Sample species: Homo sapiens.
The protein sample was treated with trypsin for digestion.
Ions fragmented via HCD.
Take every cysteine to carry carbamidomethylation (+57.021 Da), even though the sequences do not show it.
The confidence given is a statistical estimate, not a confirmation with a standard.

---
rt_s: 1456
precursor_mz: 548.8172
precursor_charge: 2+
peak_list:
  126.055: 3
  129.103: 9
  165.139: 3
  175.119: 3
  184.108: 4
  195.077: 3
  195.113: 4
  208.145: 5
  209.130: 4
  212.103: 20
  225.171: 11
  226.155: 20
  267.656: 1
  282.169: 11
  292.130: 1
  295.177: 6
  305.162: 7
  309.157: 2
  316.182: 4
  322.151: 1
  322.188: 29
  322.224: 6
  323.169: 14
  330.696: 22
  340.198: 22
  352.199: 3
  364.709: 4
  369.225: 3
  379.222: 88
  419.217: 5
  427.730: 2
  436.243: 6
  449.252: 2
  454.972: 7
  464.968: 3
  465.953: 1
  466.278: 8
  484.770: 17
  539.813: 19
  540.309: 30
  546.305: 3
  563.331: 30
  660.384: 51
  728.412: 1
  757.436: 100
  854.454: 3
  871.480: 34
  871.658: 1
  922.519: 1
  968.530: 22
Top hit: KPNPPPPPPR
How sure: 99%
Mods: none | Calculated monoisotopic mass: 1095.6189 Da | Bond coverage: 8 of 9 | Organism: Homo sapiens | Precursor neutral mass: 1095.620 Da
Peak identities: 757.436: y7; 379.222: y7^2+; 660.384: y6; 871.480: y8; 563.331: y5; 540.309: parent-NH3^2+; 322.188: b3-H2O; 340.198: b3; 330.696: y6^2+; 968.530: y9; 226.155: b2; 212.103: internal PN; 539.813: parent-H2O^2+; 484.770: y9^2+; 323.169: b3-NH3; 282.169: y5^2+; 466.278: y4; 436.243: y8^2+; 208.145: b2-H2O; 195.113: internal PP; 184.108: internal PN-CO; 209.130: b2-NH3; 316.182: b6^2+; 364.709: b7^2+; 175.119: y1; 369.225: y3; 352.199: y3-NH3; 854.454: y8-NH3; 546.305: y5-NH3; 309.157: internal PNP; 427.730: y8-NH3^2+; 449.252: y4-NH3; 267.656: b5^2+; 728.412: b7; 922.519: b9